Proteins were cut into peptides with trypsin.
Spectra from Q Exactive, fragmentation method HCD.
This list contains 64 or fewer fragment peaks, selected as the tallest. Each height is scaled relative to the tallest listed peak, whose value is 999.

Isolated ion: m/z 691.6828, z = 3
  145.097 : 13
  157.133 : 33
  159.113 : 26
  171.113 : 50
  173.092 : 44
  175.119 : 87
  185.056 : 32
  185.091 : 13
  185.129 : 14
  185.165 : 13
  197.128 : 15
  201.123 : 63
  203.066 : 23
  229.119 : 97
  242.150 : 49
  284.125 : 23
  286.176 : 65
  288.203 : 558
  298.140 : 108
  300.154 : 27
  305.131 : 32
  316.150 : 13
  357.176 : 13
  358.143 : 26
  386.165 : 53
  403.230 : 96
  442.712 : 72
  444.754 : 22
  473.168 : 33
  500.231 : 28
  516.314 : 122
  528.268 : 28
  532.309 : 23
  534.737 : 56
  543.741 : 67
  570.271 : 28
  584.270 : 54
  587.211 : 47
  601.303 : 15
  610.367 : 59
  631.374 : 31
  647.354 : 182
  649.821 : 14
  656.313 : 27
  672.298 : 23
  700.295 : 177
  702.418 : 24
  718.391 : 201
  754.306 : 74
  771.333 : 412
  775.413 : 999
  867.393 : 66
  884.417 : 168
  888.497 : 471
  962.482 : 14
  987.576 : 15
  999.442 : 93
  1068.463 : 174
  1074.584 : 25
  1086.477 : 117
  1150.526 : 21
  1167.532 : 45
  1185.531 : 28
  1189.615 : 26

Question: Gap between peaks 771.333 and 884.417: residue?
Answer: They sit 113.084 apart, and that matches leucine or isoleucine (L/I) (residue mass 113.084).

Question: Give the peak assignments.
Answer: y1 +R at 175.119 | y2 +I at 288.203 | y3 +D at 403.230 | y4 +L at 516.314 | y5 +M at 647.354 | y6 +A at 718.391 | y7 +G at 775.413 | y8 +L at 888.497 | y8^2 at 444.754 | y11 +DSV at 1189.615 | b4 at 473.168 | b5 +N at 587.211 | b6 +L at 700.295 | b7 +A at 771.333 | b8 +I at 884.417 | b9 +D at 999.442 | b10 +S at 1086.477 | b7-NH3 at 754.306 | b8-NH3 at 867.393 | b10-H2O at 1068.463 | b11-H2O at 1167.532 | a2 at 185.091 | a6 at 672.298 | LA-CO internal at 157.133 | LG internal at 171.113 | DS-H2O internal at 185.056 | LA internal at 185.129 | ID-CO internal at 201.123 | DS internal at 203.066 | ID internal at 229.119 | LGA internal at 242.150 | IDS-H2O internal at 298.140 | AID internal at 300.154 | IDS internal at 316.150 | ENL internal at 357.176 | PME internal at 358.143

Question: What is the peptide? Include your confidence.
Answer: DPMENLAIDSVLGAMLDIR, 98%

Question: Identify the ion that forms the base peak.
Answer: The peak at m/z 775.413 comes from y7, that is, the last 7 residues (GAMLDIR), charge 1+.

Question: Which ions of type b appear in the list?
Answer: b4, b5, b6, b7, b8, b9 and b10.

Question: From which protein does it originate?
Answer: glutathione transferase (PSYICH_LOCUS2825, A0A9P0CIJ5), residues 81 to 99.

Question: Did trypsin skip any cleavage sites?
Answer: Count: 0.